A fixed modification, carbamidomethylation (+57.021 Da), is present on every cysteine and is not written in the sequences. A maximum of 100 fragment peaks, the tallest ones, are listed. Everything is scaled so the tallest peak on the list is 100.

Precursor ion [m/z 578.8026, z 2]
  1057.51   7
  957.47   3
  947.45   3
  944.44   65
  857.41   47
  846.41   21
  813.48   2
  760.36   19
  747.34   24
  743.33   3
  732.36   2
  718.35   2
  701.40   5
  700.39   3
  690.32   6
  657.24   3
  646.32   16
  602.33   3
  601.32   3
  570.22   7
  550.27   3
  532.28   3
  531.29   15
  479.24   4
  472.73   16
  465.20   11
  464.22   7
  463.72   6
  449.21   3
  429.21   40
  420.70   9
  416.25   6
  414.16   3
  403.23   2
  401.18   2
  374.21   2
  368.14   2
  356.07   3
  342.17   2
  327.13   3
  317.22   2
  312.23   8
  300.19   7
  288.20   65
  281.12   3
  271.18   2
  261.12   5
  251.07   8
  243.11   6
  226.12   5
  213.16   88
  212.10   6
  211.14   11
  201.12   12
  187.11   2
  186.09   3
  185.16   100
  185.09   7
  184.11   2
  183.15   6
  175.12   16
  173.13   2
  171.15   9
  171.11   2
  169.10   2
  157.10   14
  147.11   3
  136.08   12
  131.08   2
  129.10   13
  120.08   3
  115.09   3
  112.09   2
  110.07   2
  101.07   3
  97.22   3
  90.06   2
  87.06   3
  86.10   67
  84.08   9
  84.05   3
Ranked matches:
1. VLSPNDQDLR - secure
Modifications: none; Molecular formula: C48H81N15O18; Calculated mass: 1155.5884 Da; Share of listed intensity explained: 72%; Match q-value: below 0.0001; From protein: Lipoprotein (MXAN_1243, Q1DCX1); Protein positions: 97-106; Observed mass: 1155.591 Da; Residues whose order the peaks leave open: V1-L2
Explained peaks:
Q-NH3 immonium	84.05
L/I immonium	86.10
N immonium	87.06
Q immonium	101.07
R-NH3 immonium	112.09
SP-CO internal	157.10
LS-CO internal	173.13
y1	175.12
PN-CO internal	184.11
SP internal	185.09
a2	185.16
LS internal	201.12
PN internal	212.10
b2	213.16
y2-NH3	271.18
y2	288.20
b3	300.19
PND internal	327.13
y3	403.23
SPND internal	414.16
y7-NH3²⁺	420.70
y7²⁺	429.21
y8-H2O²⁺	463.72
y8-NH3²⁺	464.22
y8²⁺	472.73
y4	531.29
PNDQD internal	570.22
y5	646.32
y6-NH3	743.33
y6	760.36
y7	857.41
y8	944.44

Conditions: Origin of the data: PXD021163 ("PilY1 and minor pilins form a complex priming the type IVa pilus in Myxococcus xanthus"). The sample was prepared from Myxococcus xanthus DK 1622. The protease used was trypsin. MS used: Q Exactive.